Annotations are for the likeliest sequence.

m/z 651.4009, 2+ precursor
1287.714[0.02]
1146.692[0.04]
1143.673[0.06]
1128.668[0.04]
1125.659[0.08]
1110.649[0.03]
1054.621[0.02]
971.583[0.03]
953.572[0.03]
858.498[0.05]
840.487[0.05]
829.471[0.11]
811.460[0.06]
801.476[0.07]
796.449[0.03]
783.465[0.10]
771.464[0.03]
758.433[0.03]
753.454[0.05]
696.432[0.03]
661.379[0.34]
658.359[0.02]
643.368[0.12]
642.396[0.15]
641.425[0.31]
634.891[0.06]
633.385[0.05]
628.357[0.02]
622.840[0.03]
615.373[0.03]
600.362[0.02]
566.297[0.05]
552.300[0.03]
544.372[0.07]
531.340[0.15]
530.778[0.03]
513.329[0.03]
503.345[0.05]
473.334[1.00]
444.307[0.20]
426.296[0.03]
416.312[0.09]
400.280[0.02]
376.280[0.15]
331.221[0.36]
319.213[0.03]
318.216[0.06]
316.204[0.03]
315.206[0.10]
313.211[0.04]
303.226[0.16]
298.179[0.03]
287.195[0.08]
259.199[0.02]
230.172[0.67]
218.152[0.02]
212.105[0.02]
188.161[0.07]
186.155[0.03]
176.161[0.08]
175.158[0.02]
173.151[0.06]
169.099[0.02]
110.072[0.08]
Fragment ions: no ion series assigned
First choice: none found
Neutral mass: 1300.787 Da

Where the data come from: Sample: Desulfitobacterium hafniense DCB-2. Recorded for this sample: strain: DCB-2; material: cells; extract: OFF-Gel peptide fraction; fraction: 12. The digestion used trypsin. Spectra were acquired by HCD fragmentation; the instrument was Orbitrap Fusion Lumos.